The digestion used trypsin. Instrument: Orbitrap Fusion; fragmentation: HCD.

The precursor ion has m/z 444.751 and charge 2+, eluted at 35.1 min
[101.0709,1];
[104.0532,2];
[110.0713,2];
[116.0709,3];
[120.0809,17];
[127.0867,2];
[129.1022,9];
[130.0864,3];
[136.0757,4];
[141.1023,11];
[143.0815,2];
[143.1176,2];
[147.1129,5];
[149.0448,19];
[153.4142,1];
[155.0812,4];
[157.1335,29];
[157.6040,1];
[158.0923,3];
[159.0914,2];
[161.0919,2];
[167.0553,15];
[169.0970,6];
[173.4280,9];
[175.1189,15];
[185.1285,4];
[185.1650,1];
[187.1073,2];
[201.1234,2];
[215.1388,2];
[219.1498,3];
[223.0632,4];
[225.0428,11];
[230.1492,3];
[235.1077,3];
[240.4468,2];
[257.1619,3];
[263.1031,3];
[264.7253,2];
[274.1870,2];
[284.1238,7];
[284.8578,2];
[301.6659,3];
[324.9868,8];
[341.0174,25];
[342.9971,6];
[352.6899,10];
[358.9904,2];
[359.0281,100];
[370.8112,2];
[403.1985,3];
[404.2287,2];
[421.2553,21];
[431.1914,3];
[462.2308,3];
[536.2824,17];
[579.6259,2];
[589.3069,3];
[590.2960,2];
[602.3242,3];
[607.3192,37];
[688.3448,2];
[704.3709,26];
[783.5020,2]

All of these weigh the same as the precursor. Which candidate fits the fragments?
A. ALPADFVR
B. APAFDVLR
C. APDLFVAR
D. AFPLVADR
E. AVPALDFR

Option A. The number of matched b and y ions is 8 for A, 2 for B, 3 for C, 1 for D and 1 for E.

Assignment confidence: 99%
Peaks accounted for:
175.1189 y1+
274.1870 y2+
421.2553 y3+
536.2824 y4+
607.3192 y5+
704.3709 y6+
352.6899 y6++
185.1285 b2+
158.0923 y1-NH3+
257.1619 y2-NH3+
404.2287 y3-NH3+
589.3069 y5-H2O+
590.2960 y5-NH3+
157.1335 a2+
284.1238 internal-PAD
431.1914 internal-PADF
120.0809 Imm-F